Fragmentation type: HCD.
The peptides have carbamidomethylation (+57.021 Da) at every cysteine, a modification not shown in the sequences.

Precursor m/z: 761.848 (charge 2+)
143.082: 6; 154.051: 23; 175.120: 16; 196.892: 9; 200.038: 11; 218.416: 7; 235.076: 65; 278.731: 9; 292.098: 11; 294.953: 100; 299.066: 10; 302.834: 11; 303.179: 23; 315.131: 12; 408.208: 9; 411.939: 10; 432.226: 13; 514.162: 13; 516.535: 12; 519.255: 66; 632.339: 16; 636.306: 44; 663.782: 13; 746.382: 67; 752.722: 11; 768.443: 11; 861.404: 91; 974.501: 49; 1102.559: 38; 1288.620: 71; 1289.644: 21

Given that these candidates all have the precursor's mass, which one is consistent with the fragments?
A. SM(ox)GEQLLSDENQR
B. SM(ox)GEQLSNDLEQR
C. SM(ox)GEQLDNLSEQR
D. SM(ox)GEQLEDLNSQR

C

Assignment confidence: 99%
Peak identities: y1 at 175.120, b2 at 235.076, b3 at 292.098, y2 at 303.179, GEQ internal at 315.131, y3 at 432.226, y4 at 519.255, y5 at 632.339, y11-NH3^2 at 636.306, y6 at 746.382, y7 at 861.404, y8 at 974.501, y9 at 1102.559, y11 at 1288.620